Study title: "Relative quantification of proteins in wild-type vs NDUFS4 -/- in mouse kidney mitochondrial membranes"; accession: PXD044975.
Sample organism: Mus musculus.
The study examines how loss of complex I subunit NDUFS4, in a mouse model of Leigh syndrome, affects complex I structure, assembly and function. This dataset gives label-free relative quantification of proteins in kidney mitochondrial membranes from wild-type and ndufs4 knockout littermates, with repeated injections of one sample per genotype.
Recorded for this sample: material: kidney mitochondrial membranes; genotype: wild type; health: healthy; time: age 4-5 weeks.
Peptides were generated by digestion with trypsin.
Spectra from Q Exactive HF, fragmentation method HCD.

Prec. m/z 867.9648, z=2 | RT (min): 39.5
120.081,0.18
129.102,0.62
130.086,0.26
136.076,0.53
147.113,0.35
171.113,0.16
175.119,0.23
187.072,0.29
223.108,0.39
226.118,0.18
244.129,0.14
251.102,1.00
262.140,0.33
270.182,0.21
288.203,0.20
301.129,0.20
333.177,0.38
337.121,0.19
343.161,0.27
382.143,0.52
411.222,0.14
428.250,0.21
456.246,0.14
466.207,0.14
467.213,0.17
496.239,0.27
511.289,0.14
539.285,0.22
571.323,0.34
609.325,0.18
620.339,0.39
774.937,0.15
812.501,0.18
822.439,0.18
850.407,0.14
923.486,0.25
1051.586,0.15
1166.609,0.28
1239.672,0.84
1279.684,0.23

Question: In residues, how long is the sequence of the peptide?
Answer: 17 residues.

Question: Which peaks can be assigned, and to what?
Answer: y1 = 147.113, y2 = 262.140, y3 = 333.177, y4 = 496.239, y5 = 609.325, y8 = 822.439, y9 = 923.486, y10 = 1051.586, y11 = 1166.609, y12 = 1279.684, y15++ = 774.937, b2 = 187.072, b4 = 343.161, b5 = 456.246, y1-H2O = 129.102, y1-NH3 = 130.086, y2-H2O = 244.129, a5 = 428.250, int. GL = 171.113, int. VGL = 270.182, immonium Y = 136.076

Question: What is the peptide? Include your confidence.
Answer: GEVGLLDKTGGVLYADK 0.99

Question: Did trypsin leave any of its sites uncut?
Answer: Cleavage did not occur after K8; the total is 1.

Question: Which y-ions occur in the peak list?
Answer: y1, y2, y3, y4, y5, y8, y9, y10, y11, y12 and y15.

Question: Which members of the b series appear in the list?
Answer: b2, b4 and b5.

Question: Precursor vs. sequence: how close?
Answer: Computed m/z 867.9673, giving -2.8 ppm error.